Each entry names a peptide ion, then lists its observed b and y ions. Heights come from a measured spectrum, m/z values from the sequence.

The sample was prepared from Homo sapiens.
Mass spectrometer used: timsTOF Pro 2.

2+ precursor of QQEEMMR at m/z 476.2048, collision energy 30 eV
823.344 : 20 y6
777.291 : 12 b6
695.285 : 97 y5
566.242 : 100 y4
437.200 : 35 y3
386.167 : 32 b3
306.159 : 57 y2

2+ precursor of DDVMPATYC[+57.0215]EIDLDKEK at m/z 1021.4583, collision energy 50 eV
1581.746 : 58 y13
1484.694 : 37 y12
1413.657 : 52 y11
1149.546 : 43 y9
860.472 : 30 y7
747.388 : 65 y6
632.361 : 57 y5
519.277 : 48 y4
461.170 : 79 b4
330.130 : 100 b3
231.061 : 81 b2

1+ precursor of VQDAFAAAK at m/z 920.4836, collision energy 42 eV
821.415 : 64 y8
774.378 : 63 b8
703.341 : 72 b7
693.357 : 63 y7
632.304 : 80 b6
578.330 : 78 y6
360.224 : 39 y4
343.161 : 73 b3
289.187 : 100 y3

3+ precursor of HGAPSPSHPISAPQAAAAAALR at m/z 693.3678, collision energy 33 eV
1210.690 : 46 y13
1139.559 : 52 b12
1097.606 : 29 y12
1010.574 : 49 y11
981.490 : 29 b10
971.019 : 51 y21++
942.508 : 53 y20++
939.537 : 84 y10
906.989 : 78 y19++
842.484 : 34 y9
771.353 : 22 b8
753.876 : 29 b16++
722.905 : 51 y15++
718.357 : 66 b15++
714.426 : 34 y8
682.839 : 49 b14++
654.375 : 65 y14++
643.389 : 37 y7
634.294 : 47 b7
572.352 : 47 y6
570.283 : 54 b12++
534.765 : 48 b11++
505.791 : 88 y11++
501.314 : 84 y5
491.249 : 56 b10++
470.272 : 92 y10++
450.210 : 22 b5
434.707 : 56 b9++
430.277 : 48 y4
386.180 : 100 b8++

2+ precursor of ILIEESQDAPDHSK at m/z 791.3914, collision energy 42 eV
1355.607 : 74 y12
1113.481 : 72 y10
769.348 : 35 y7
654.321 : 88 y6
340.259 : 100 b3

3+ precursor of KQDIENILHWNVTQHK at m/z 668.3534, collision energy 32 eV
1391.707 : 24 b11
1277.664 : 31 b10
1162.612 : 42 y9
1091.584 : 32 b9
1049.528 : 15 y8
954.525 : 36 b8
937.979 : 61 y15++
928.974 : 62 b15++
912.469 : 62 y7
873.950 : 50 y14++
860.444 : 31 b14++
841.441 : 24 b7
816.436 : 41 y13++
796.415 : 36 b13++
759.894 : 44 y12++
745.891 : 30 b12++
728.357 : 52 b6
726.389 : 47 y6
696.357 : 39 b11++
695.373 : 44 y11++
639.336 : 40 b10++
614.314 : 40 b5
612.346 : 46 y5
581.809 : 43 y9++
546.296 : 34 b9++
525.267 : 100 y8++
513.278 : 54 y4
485.272 : 47 b4
372.188 : 43 b3
364.682 : 17 b6++
284.172 : 28 y2
257.161 : 22 b2

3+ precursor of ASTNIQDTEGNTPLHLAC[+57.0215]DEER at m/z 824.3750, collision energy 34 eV
1340.626 : 2 y11
1239.579 : 9 y10
1232.539 : 8 b12
1200.540 : 6 y21++
1157.024 : 8 y20++
1149.003 : 4 b21++
1142.526 : 3 y9
1131.491 : 15 b11
1106.500 : 48 y19++
1084.482 : 9 b20++
1049.479 : 68 y18++
1029.442 : 15 y8
992.937 : 100 y17++
962.447 : 5 b18++
960.427 : 4 b9
928.908 : 58 y16++
892.383 : 11 y7
882.432 : 17 b17++
871.394 : 44 y15++
846.913 : 5 b16++
831.384 : 5 b8
820.870 : 37 y14++
790.371 : 7 b15++
779.299 : 12 y6
756.349 : 28 y13++
730.337 : 14 b7
727.838 : 10 y12++
708.262 : 8 y5
670.817 : 16 y11++
620.293 : 54 y10++
615.310 : 12 b6
548.231 : 23 y4
515.225 : 10 y8++
487.251 : 50 b5
433.204 : 11 y3
374.167 : 22 b4
304.162 : 9 y2
260.124 : 21 b3

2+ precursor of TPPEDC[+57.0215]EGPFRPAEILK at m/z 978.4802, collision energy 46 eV
1416.730 : 27 y12
1127.657 : 68 y10
1070.636 : 47 y9
829.303 : 72 b7
540.230 : 100 b5

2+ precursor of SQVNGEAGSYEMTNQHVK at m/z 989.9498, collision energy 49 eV
1293.589 : 29 y11
1236.568 : 43 y10
1149.536 : 43 y9
986.472 : 55 y8
857.430 : 44 y7
726.389 : 77 y6
686.310 : 41 b7
625.342 : 64 y5
615.273 : 100 b6
486.231 : 12 b5
429.209 : 58 b4
315.166 : 60 b3

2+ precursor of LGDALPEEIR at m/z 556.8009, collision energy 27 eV
999.511 : 35 y9
938.483 : 36 b9
825.399 : 63 b8
696.356 : 55 b7
567.314 : 59 b6
546.288 : 100 y4
417.246 : 49 y3
288.203 : 53 y2

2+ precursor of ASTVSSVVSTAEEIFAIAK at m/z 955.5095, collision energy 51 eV
1278.694 : 23 y12
1179.626 : 47 y11
1092.594 : 5 y10
991.546 : 26 y9
920.509 : 89 y8
818.425 : 35 b9
791.466 : 35 y7
662.424 : 37 y6
632.325 : 47 b7
549.340 : 100 y5
533.257 : 29 b6
446.225 : 35 b5
402.271 : 69 y4
359.193 : 69 b4
331.234 : 37 y3

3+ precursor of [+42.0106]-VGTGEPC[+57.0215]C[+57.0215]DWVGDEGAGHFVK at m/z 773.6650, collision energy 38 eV
1416.654 : 3 y13
1301.627 : 13 y12
1204.440 : 7 b10
1115.548 : 36 y11
1089.454 : 5 y20++
1086.941 : 4 b20++
1060.944 : 7 y19++
1037.407 : 6 b19++
1018.360 : 11 b9
1016.480 : 100 y10
1010.420 : 6 y18++
963.873 : 8 b18++
959.458 : 31 y9
917.388 : 8 y16++
903.333 : 10 b8
868.861 : 6 y15++
844.431 : 34 y8
788.846 : 7 y14++
743.303 : 9 b7
715.389 : 40 y7
708.831 : 8 y13++
658.367 : 9 y6
651.317 : 19 y12++
587.330 : 25 y5
558.278 : 21 y11++
530.309 : 5 y4
508.743 : 12 y10++
486.219 : 6 b5
480.233 : 7 y9++
422.719 : 8 y8++
393.250 : 13 y3
358.198 : 17 y7++
357.177 : 12 b4
300.155 : 4 b3
294.169 : 14 y5++
197.128 : 9 y3++

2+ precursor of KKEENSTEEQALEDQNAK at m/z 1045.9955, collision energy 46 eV
1631.740 : 6 b14
1462.666 : 7 y13
1387.670 : 38 b12
1375.634 : 41 y12
1274.586 : 27 y11
1203.549 : 22 b10
1145.543 : 50 y10
1075.490 : 100 b9
1016.501 : 57 y9
888.442 : 34 y8
817.405 : 29 y7
716.357 : 31 b6
704.321 : 56 y6
629.325 : 46 b5
575.278 : 67 y5
515.282 : 63 b4
460.251 : 54 y4
386.240 : 59 b3

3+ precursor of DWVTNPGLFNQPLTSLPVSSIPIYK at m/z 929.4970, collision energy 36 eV
1670.817 : 14 b15
1304.746 : 12 y12
1272.601 : 28 b11
1203.698 : 28 y11
1144.542 : 52 b10
1143.131 : 44 y21++
1116.666 : 64 y10
1086.109 : 38 y20++
1003.582 : 34 y9
952.530 : 48 y17++
906.529 : 85 y8
883.431 : 39 b8
807.461 : 45 y7
770.347 : 10 b7
720.429 : 29 y6
652.877 : 87 y12++
633.397 : 38 y5
616.273 : 26 b5
558.837 : 82 y10++
520.313 : 68 y4
502.295 : 100 y9++
502.230 : 37 b4
401.182 : 62 b3
302.114 : 77 b2